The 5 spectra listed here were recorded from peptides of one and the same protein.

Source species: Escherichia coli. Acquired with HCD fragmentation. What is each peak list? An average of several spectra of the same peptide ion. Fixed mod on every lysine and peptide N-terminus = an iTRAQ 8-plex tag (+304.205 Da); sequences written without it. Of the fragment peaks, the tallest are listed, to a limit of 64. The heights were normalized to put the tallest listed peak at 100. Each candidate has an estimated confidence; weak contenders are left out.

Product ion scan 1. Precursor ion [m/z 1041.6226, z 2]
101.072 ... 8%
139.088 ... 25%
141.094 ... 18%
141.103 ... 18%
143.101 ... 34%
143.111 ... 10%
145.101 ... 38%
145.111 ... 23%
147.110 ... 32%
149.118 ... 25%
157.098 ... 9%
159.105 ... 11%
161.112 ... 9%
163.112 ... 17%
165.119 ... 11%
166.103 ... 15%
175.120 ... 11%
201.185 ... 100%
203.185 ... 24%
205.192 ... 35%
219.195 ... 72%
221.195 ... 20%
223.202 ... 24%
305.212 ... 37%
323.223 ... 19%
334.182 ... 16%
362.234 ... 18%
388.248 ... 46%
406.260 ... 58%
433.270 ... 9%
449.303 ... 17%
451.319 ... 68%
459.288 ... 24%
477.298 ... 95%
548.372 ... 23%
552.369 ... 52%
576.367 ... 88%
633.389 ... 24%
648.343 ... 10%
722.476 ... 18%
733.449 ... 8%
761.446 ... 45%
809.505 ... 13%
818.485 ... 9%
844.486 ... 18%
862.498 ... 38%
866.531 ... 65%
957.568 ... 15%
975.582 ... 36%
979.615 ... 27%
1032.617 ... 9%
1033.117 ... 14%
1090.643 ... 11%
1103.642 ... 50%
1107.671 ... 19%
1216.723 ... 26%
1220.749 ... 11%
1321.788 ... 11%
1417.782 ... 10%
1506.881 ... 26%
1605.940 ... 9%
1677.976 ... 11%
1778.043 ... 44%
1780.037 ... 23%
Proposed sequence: TAVGQTIQIGSGITK
Assignment confidence: 99%
Other contenders: none
Fragment annotation: [(101.072, "Q immonium"), (157.098, "internal-VG"), (305.212, "intact tag"), (406.260, "b1"), (449.303, "a2"), (451.319, "y1"), (459.288, "b2-H2O"), (477.298, "b2"), (548.372, "a3"), (552.369, "y2"), (576.367, "b3"), (633.389, "b4"), (722.476, "y4"), (733.449, "a5"), (761.446, "b5"), (809.505, "y5"), (844.486, "b6-H2O"), (862.498, "b6"), (866.531, "y6"), (957.568, "b7-H2O"), (975.582, "b7"), (979.615, "y7"), (1032.617, "parent-H2O²⁺"), (1033.117, "parent-NH3²⁺"), (1090.643, "y8-NH3"), (1103.642, "b8"), (1107.671, "y8"), (1216.723, "b9"), (1220.749, "y9"), (1321.788, "y10"), (1417.782, "b12"), (1506.881, "y12"), (1605.940, "y13")]

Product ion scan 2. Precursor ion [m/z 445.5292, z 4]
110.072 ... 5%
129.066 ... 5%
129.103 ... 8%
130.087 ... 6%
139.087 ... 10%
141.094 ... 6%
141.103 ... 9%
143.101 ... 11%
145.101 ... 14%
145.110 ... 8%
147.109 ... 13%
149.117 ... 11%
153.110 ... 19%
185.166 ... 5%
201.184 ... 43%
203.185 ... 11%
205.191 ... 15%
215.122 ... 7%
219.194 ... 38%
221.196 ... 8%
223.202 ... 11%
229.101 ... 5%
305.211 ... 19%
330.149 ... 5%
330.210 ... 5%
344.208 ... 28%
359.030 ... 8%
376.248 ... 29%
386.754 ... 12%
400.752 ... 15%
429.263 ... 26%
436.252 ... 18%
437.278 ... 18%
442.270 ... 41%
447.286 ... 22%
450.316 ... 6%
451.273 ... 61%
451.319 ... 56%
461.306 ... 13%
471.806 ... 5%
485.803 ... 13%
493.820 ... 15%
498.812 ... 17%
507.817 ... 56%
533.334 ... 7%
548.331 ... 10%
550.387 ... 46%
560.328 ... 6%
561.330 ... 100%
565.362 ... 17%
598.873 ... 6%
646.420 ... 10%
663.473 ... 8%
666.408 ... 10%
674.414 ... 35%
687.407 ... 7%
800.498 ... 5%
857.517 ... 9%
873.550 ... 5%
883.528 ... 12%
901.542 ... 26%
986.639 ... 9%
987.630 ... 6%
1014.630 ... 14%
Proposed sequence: RPEITLVTNK
Assignment confidence: 99%
Other contenders: none
Fragment annotation: [(305.211, "intact tag"), (344.208, "b3²⁺"), (400.752, "b4²⁺"), (442.270, "b5-H2O²⁺"), (451.273, "b5²⁺"), (451.319, "y1"), (461.306, "b1"), (498.812, "b6-H2O²⁺"), (507.817, "b6²⁺"), (548.331, "y2-NH3"), (565.362, "y2"), (598.873, "b8-H2O²⁺"), (666.408, "y3"), (687.407, "b3"), (800.498, "b4"), (873.550, "a5"), (883.528, "b5-H2O"), (901.542, "b5"), (986.639, "a6"), (987.630, "a6 iso1"), (1014.630, "b6")]

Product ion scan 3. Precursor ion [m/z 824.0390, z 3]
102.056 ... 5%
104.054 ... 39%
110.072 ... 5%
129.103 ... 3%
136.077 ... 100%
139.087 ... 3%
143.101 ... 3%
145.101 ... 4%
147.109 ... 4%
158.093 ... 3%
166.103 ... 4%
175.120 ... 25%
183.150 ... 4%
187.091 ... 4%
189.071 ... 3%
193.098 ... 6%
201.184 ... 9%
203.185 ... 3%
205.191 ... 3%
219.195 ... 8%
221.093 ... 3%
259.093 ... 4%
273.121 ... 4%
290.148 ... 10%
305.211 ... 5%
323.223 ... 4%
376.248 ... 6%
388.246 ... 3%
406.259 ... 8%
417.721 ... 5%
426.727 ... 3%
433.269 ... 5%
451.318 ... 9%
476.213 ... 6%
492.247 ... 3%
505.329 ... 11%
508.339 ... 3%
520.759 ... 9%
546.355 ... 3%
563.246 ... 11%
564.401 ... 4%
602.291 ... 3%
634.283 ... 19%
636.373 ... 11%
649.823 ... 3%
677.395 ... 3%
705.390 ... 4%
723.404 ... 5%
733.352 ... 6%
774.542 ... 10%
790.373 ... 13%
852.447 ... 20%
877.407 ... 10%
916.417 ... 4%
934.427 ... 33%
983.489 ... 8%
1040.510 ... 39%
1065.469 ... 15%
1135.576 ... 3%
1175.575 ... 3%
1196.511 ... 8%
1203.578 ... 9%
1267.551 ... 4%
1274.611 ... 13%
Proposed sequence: TVMSEMGYAMMGSGVASGEDR
Assignment confidence: 99%
Other contenders: none
Fragment annotation: [(102.056, "E immonium"), (104.054, "M immonium"), (136.077, "Y immonium"), (158.093, "y1-NH3"), (175.120, "y1"), (189.071, "internal-MG"), (193.098, "internal-GY-CO"), (221.093, "internal-GY"), (273.121, "y2-NH3"), (290.148, "y2"), (305.211, "intact tag"), (406.259, "b1"), (476.213, "y4"), (505.329, "b2"), (563.246, "y5"), (634.283, "y6"), (636.373, "b3"), (705.390, "b4-H2O"), (723.404, "b4"), (733.352, "y7"), (790.373, "y8"), (852.447, "b5"), (877.407, "y9"), (916.417, "y10-H2O"), (934.427, "y10"), (983.489, "b6"), (1040.510, "b7"), (1065.469, "y11"), (1175.575, "a8"), (1196.511, "y12"), (1203.578, "b8"), (1267.551, "y13"), (1274.611, "b9")]

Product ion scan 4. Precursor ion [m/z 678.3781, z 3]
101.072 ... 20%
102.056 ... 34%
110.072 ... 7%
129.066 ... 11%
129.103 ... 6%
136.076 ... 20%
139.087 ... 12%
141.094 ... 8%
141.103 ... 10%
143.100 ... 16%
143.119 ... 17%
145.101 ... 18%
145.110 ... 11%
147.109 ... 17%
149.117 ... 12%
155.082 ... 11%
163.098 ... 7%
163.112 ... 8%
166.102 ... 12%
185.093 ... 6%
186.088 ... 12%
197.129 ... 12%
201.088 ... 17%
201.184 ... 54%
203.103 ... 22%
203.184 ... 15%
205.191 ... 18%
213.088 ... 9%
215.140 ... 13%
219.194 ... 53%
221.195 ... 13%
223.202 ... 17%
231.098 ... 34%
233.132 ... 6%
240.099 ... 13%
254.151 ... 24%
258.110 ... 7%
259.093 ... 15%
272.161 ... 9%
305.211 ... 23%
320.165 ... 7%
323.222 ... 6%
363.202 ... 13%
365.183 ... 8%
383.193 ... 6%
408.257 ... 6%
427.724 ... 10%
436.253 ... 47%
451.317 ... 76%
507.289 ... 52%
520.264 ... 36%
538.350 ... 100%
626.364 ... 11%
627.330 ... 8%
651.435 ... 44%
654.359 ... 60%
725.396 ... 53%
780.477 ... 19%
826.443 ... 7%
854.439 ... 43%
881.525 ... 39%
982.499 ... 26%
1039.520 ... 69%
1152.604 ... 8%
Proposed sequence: MAFAEQGITELSK
Assignment confidence: 99%
Other contenders: none
Fragment annotation: [(101.072, "Q immonium"), (102.056, "E immonium"), (186.088, "internal-QG"), (197.129, "internal-IT-H2O"), (201.088, "internal-AE"), (203.103, "internal-TE-CO"), (213.088, "internal-TE-H2O"), (215.140, "internal-IT"), (231.098, "internal-TE"), (240.099, "internal-EQ-H2O"), (254.151, "internal-GIT-H2O"), (258.110, "internal-EQ"), (272.161, "internal-GIT"), (305.211, "intact tag"), (408.257, "a1"), (436.253, "b1"), (451.317, "y1"), (507.289, "b2"), (538.350, "y2"), (626.364, "a3"), (651.435, "y3"), (654.359, "b3"), (725.396, "b4"), (780.477, "y4"), (826.443, "a5"), (854.439, "b5"), (881.525, "y5"), (982.499, "b6"), (1039.520, "b7"), (1152.604, "b8")]

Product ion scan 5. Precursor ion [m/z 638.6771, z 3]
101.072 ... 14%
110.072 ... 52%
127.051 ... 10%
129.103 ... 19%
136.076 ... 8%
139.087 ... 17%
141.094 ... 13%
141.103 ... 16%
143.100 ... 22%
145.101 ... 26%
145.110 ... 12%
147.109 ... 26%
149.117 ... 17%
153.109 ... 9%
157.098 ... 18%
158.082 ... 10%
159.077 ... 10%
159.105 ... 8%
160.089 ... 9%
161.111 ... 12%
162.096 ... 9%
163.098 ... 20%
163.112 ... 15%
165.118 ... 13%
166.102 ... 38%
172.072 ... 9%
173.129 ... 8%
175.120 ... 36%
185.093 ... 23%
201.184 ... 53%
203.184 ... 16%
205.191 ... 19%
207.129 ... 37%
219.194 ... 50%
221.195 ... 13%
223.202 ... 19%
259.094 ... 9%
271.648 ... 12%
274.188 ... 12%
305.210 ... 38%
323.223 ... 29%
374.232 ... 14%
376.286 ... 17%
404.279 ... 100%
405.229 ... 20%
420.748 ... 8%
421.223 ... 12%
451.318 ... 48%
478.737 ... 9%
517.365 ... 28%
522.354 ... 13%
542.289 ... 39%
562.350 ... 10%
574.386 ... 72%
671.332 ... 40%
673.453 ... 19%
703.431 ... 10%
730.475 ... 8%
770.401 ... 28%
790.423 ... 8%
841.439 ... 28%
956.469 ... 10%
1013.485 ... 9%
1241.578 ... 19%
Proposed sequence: VIGVGGGGGN(deam)AVEHMVR
Assignment confidence: 99%
Other contenders: none
Fragment annotation: [(110.072, "H immonium"), (129.103, "internal-GV-CO"), (157.098, "internal-GV"), (172.072, "internal-GGG"), (175.120, "y1"), (271.648, "y4²⁺"), (274.188, "y2"), (305.210, "intact tag"), (376.286, "a1"), (404.279, "b1"), (405.229, "y3"), (421.223, "y7²⁺"), (478.737, "y8²⁺"), (517.365, "b2"), (542.289, "y4"), (574.386, "b3"), (671.332, "y5"), (673.453, "b4"), (730.475, "b5"), (770.401, "y6"), (841.439, "y7"), (956.469, "y8"), (1013.485, "y9"), (1241.578, "y13")]

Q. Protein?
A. Cell division protein FtsZ (ftsZ, P0A9A6).

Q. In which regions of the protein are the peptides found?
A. VIGVGGGGGNAVEHMVR (15-31), TAVGQTIQIGSGITK (52-66), MAFAEQGITELSK (143-155), TVMSEMGYAMMGSGVASGEDR (215-235), RPEITLVTNK (320-329).

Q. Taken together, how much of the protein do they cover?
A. Residue count: 76 covered of 383 total (20%).